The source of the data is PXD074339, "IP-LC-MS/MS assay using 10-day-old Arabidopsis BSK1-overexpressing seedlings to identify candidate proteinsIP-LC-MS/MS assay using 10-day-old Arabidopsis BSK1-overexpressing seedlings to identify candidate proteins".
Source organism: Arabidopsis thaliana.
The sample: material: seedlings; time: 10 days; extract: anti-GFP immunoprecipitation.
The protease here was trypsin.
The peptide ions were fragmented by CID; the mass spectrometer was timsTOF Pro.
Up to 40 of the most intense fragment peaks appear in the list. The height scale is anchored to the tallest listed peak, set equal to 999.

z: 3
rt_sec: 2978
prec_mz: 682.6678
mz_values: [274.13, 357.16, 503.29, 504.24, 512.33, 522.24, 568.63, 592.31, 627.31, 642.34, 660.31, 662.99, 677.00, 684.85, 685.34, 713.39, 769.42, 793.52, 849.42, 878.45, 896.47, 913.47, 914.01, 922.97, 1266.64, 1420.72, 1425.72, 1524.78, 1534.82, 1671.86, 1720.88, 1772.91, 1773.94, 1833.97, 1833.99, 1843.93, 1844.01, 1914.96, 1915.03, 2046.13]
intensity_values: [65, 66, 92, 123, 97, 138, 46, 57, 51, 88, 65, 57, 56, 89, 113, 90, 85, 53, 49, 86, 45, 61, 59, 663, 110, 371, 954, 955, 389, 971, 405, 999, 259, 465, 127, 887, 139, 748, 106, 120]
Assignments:
* 1772.91 = y15
* 1671.86 = y14
* 1524.78 = y13
* 1425.72 = y12
* 1843.93 = y16
* 1914.96 = y17
* 522.24 = b5
* 504.24 = b5-H2O
* 684.85 = y11²⁺
* 878.45 = y15-NH3²⁺
* 357.16 = b4-H2O
* 274.13 = b3
* 660.31 = b7-H2O
* 913.47 = y16-H2O²⁺
* 592.31 = y4-NH3
* 677.00 = precursor-NH3³⁺
* 849.42 = y6-NH3
Possible identities:
  MAATFVGNSTSIQEMFRR (90%)
Elemental formula: C87H140N26O27S2
Calculated monoisotopic mass: 2044.9823 Da
Error: -0.3 ppm
Matched intensity: 61%
Bonds covered: 7 of 17
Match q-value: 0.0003